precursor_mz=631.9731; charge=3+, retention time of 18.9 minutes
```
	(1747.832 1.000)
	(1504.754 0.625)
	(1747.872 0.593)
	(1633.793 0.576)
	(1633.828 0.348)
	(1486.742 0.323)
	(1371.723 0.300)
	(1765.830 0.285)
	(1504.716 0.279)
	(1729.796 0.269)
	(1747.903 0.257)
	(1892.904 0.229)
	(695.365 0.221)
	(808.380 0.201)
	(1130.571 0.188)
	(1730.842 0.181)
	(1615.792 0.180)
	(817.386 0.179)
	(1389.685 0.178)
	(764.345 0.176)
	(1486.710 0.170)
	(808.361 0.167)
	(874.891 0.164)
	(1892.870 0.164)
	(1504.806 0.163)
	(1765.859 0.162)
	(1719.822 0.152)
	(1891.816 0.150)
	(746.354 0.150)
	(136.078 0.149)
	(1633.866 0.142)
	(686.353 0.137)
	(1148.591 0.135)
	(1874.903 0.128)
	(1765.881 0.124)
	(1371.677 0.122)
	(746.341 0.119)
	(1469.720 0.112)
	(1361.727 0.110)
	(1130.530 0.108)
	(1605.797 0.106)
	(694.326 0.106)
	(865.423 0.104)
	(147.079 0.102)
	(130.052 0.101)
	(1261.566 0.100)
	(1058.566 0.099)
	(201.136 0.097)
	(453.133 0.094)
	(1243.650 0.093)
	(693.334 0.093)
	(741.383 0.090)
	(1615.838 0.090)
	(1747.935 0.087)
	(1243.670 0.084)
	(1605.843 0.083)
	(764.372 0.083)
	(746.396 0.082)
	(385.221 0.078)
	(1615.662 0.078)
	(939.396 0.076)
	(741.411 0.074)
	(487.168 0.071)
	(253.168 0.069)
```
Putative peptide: ESLYRDIRDIQDENQ (confidence 0.90)
Calculated monoisotopic mass: 1892.8864 Da | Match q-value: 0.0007 | Source protein: Syntaxin-11 (STX11, O75558) | Taxon: Homo sapiens | Neutral mass: 1892.897 Da | Stretches of unproven order: E1-D6, I7-D9, I10-Q11
Labelled peaks:
```
	(1747.832 1.000) "b14"
	(1504.754 0.625) "b12"
	(1747.872 0.593) "n/a"
	(1633.793 0.576) "b13"
	(1633.828 0.348) "n/a"
	(1486.742 0.323) "b12-H2O"
	(1371.723 0.300) "b11-H2O"
	(1765.830 0.285) "n/a"
	(1504.716 0.279) "n/a"
	(1729.796 0.269) "b14-H2O"
	(1747.903 0.257) "n/a"
	(1892.904 0.229) "n/a"
	(695.365 0.221) "b11^2+"
	(808.380 0.201) "b13-H2O^2+"
	(1130.571 0.188) "b9-H2O"
	(1730.842 0.181) "b14-NH3"
	(1615.792 0.180) "b13-H2O"
	(817.386 0.179) "b13^2+"
	(1389.685 0.178) "b11"
	(764.345 0.176) "b6"
	(1486.710 0.170) "n/a"
	(808.361 0.167) "n/a"
	(874.891 0.164) "n/a"
	(1892.870 0.164) "n/a"
	(1504.806 0.163) "n/a"
	(1765.859 0.162) "n/a"
	(1719.822 0.152) "a14"
	(1891.816 0.150) "n/a"
	(746.354 0.150) "b6-H2O"
	(136.078 0.149) "immonium Y"
	(1633.866 0.142) "n/a"
	(686.353 0.137) "b11-H2O^2+"
	(1148.591 0.135) "b9"
	(1874.903 0.128) "n/a"
	(1765.881 0.124) "n/a"
	(1371.677 0.122) "n/a"
	(746.341 0.119) "y6"
	(1469.720 0.112) "n/a"
	(1361.727 0.110) "a11"
	(1130.530 0.108) "y9"
	(1605.797 0.106) "a13"
	(694.326 0.106) "n/a"
	(865.423 0.104) "b14-H2O^2+"
	(147.079 0.102) "y1"
	(130.052 0.101) "y1-NH3"
	(1261.566 0.100) "n/a"
	(1058.566 0.099) "n/a"
	(201.136 0.097) "n/a"
	(453.133 0.094) "n/a"
	(1243.650 0.093) "b10-H2O"
	(693.334 0.093) "n/a"
	(741.383 0.090) "n/a"
	(1615.838 0.090) "n/a"
	(1747.935 0.087) "n/a"
	(1243.670 0.084) "n/a"
	(1605.843 0.083) "n/a"
	(764.372 0.083) "n/a"
	(746.396 0.082) "n/a"
	(385.221 0.078) "RDI internal"
	(1615.662 0.078) "n/a"
	(939.396 0.076) "n/a"
	(741.411 0.074) "n/a"
	(487.168 0.071) "y4-H2O"
	(253.168 0.069) "n/a"
```

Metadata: Source species: Homo sapiens. Experimental condition: run type: fraction series; strain: IHW09063; material: HLA-homozygous B lymphoblastoid cells; medium: RPMI with 15% fetal bovine serum and sodium pyruvate; extract: HLA-DQ-bound peptides (SPVL3 antibody affinity eluate); fraction: RP-HPLC fraction 21. Sample preparation did not include digestion with a protease. Mass spectrometer: TripleTOF 5600.